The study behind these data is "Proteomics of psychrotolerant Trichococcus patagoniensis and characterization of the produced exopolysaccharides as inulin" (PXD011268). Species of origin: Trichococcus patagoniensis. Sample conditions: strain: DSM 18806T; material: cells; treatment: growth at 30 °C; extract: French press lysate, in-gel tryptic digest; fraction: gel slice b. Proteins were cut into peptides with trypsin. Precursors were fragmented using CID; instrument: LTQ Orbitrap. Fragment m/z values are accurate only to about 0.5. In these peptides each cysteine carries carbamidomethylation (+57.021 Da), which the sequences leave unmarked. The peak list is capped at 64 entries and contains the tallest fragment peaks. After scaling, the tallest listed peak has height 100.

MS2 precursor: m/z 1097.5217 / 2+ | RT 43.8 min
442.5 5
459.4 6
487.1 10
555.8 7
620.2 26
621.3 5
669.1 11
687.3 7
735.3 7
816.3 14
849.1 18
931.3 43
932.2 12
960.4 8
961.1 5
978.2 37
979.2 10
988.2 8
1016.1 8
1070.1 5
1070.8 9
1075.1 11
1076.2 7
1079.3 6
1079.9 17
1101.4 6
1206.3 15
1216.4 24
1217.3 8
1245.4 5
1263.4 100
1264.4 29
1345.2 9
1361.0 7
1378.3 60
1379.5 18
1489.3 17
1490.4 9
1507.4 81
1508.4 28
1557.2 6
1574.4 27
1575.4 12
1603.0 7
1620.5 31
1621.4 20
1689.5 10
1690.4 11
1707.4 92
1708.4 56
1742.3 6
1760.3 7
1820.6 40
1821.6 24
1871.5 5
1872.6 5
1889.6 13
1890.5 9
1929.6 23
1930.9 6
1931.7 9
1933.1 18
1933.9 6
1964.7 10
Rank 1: YPIISIEDGLDENDWEGTK
Est. probability: 99%
Modifications: none
Elemental formula: C97H144N22O36
Mass error: +8.0 ppm
Backbone bonds with an ion: 14 of 18
Protein: Enolase (eno, A0A2T5IN80)
Location: 282-300
Residues whose order the peaks leave open: P2-I3, W15-E16, G17-K19
Explained peaks: b4 at 487.1; y5 at 620.2; y5 isotope at 621.3; b6-H2O at 669.1; b6 at 687.3; y6 at 735.3; b7 at 816.3; y7 at 849.1; b8 at 931.3; b8 isotope at 932.2; a9 or y8-H2O at 960.4; y8 at 978.2; y8 isotope at 979.2; b9 at 988.2; y18^2+ at 1016.1; b10 at 1101.4; y10 at 1206.3; b11 at 1216.4; b11 isotope at 1217.3; y11-H2O at 1245.4; y11 at 1263.4; y11 isotope at 1264.4; y12 at 1378.3; y13-H2O at 1489.3; y13-H2O isotope at 1490.4; y13 at 1507.4; y13 isotope at 1508.4; b14 at 1574.4; b14 isotope at 1575.4; y14 at 1620.5; y14 isotope at 1621.4; y15-H2O at 1689.5; y15-H2O isotope at 1690.4; y15 at 1707.4; y15 isotope at 1708.4; y16 at 1820.6; y16 isotope at 1821.6; b16-H2O at 1871.5; b16 at 1889.6; b16 isotope at 1890.5; b17-NH3 at 1929.6